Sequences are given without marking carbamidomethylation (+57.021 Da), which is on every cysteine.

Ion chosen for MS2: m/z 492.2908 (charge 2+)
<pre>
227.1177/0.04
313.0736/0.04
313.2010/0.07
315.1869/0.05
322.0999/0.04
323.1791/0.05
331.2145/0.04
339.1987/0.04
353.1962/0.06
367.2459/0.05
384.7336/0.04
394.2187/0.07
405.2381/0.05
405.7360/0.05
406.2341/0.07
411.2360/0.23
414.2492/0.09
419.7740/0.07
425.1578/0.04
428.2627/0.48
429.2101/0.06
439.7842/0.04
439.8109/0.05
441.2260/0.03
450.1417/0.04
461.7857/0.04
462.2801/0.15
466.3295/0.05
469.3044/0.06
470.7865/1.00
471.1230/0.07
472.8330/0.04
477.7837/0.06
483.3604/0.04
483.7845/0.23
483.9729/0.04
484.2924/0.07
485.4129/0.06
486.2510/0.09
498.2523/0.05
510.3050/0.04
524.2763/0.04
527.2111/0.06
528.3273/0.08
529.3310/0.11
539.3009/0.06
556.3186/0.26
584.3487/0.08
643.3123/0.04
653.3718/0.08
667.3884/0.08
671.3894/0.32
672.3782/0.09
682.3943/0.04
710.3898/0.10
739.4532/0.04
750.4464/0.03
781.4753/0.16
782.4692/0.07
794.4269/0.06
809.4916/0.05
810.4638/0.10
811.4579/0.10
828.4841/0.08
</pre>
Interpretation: (carb)-LRSGVPGVR
Chance of being right: 85%
Molecular formula: C41H74N16O12
Monoisotopic mass: 982.5672 Da
Mass error: -0.2 ppm
Neutral mass: 982.567 Da
Stretches of unproven order: G4-V5
Peaks accounted for:
- 331.2145: y3
- 428.2627: y4
- 584.3487: y6
- 671.3894: y7
- 414.2492: y8^2
- 313.2010: b2
- 556.3186: b5
- 653.3718: b6
- 710.3898: b7
- 405.2381: b8^2
- 411.2360: y4-17
- 510.3050: y5-17
- 809.4916: y8-18
- 810.4638: y8-17
- 405.7360: y8-17^2
- 539.3009: b5-17
- 528.3273: a5
- 483.7845: parent-17^2

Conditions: Organism: Ovis aries. Proteomic profiling of biodegradable small-diameter tissue-engineered vascular grafts explanted from the sheep carotid artery after long-term implantation, to find molecular signatures of graft remodelling or failure. Grafts are compared with intact contralateral carotid arteries from the same animals. Enzyme used for proteolysis: trypsin. Tandem mass spectra were obtained on timsTOF Pro.